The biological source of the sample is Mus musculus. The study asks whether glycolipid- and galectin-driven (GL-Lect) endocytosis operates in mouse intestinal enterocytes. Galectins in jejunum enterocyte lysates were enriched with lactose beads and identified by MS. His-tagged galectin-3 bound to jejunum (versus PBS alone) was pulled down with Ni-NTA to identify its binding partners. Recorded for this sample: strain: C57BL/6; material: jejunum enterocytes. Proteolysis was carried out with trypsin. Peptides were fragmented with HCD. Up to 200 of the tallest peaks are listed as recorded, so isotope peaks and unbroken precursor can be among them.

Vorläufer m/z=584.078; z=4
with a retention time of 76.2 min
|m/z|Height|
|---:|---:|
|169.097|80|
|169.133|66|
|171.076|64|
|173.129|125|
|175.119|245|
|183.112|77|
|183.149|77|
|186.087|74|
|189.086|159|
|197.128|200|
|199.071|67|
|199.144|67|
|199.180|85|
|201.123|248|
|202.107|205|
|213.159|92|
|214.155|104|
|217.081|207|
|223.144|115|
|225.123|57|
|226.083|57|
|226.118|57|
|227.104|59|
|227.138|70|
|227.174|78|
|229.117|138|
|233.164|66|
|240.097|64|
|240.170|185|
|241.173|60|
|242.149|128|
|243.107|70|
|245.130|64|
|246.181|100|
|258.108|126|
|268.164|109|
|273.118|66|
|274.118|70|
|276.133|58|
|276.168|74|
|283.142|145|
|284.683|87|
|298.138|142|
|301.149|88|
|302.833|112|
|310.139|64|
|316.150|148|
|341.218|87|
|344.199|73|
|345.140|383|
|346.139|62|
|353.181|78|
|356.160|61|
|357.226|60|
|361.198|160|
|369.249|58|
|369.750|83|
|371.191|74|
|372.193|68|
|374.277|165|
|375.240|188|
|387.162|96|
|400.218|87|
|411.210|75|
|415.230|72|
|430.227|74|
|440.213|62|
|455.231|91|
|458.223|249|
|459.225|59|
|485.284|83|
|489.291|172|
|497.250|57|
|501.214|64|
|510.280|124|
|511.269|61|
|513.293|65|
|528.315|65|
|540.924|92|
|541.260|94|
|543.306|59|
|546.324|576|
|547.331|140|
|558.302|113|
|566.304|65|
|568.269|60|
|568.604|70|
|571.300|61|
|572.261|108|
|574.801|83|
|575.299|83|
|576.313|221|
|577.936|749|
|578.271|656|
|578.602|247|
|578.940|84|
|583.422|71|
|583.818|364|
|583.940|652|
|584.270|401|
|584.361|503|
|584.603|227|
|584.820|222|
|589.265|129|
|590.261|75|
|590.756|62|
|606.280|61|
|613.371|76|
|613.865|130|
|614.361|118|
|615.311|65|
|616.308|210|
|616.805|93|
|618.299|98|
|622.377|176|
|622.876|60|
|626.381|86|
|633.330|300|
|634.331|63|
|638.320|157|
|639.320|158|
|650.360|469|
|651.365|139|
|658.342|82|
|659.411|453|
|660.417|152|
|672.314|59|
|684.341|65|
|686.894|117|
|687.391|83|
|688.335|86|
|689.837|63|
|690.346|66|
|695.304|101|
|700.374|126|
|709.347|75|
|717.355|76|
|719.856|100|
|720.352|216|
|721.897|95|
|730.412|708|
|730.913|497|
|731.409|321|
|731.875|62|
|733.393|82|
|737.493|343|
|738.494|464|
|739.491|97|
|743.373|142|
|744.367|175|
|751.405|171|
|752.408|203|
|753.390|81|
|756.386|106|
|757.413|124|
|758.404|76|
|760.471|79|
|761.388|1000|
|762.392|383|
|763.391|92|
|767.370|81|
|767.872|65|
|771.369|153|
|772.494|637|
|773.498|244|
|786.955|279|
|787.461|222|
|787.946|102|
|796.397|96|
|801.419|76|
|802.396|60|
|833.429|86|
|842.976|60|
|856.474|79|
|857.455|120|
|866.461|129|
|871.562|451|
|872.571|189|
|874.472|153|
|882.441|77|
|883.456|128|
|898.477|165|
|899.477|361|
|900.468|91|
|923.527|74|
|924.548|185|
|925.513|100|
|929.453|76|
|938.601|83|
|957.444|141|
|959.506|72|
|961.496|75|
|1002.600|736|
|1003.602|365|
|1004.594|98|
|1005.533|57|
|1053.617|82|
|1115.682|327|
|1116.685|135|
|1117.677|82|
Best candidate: KFVGGSGQISEQIMVLLGDKVK, probability 0.99
Modified residues: none | Molecular formula: C104H177N27O31S | Calculated mass: 2332.2825 Da | Share of listed intensity explained: 46% | Taxon: Mus musculus | Residues whose order the peaks leave open: K1-F2, G4-S6, G18-D19, V21-K22
Peak annotations: 761.388 -> b8, 1002.600 -> y9, 730.412 -> y13^2, 772.494 -> y7, 546.324 -> y5, 730.913 -> y13^2 M+1, 659.411 -> y6, 871.562 -> y8, 345.140 -> int(SEQ), 762.392 -> b8 M+1, 1003.602 -> y9 M+1, 1115.682 -> y10, 731.409 -> y13^2 M+2, 633.330 -> b7, 786.955 -> y14^2, 458.223 -> int(QISE), 201.123 -> int(IS), 773.498 -> y7 M+1, 787.461 -> y14^2 M+1, 576.313 -> b6, 616.308 -> b7-NH3, 217.081 -> int(SE), 872.571 -> y8 M+1, 375.240 -> b3, 622.377 -> y11^2, 744.367 -> b8-NH3, 374.277 -> y3, 189.086 -> int(SE-CO), 874.472 -> b9, 660.417 -> y6 M+1, 743.373 -> b8-H2O, 547.331 -> y5 M+1, 1116.685 -> y10 M+1, 613.865 -> y11-NH3^2, 242.149 -> int(QI), 258.108 -> int(EQ), 173.129 -> int(IS-CO), 857.455 -> b9-NH3, 686.894 -> y12^2, 558.302 -> b6-H2O, 214.155 -> int(QI-CO), 246.181 -> y2, 721.897 -> y13-NH3^2, 763.391 -> b8 M+2, 213.159 -> int(VL), 301.149 -> int(GDK), 400.218 -> int(GDKV), 199.180 -> int(LL-CO), 687.391 -> y12^2 M+1, 733.393 -> a8, 856.474 -> b9-H2O, 353.181 -> int(EQI-H2O), 227.174 -> int(LL), 183.112 -> int(IS-H2O), 613.371 -> y11-H2O^2, 961.496 -> b10, 186.087 -> int(GQ), 371.191 -> int(EQI), 276.168 -> b2, 344.199 -> int(IMV), 415.230 -> b4-NH3, 199.071 -> int(SE-H2O), 273.118 -> int(SGQ), 528.315 -> y5-H2O, 240.097 -> int(EQ-H2O), 245.130 -> int(IM), 634.331 -> b7 M+1, 731.875 -> b14^2, 622.876 -> y11^2 M+1, 357.226 -> b3-H2O, 459.225 -> int(QISE) M+1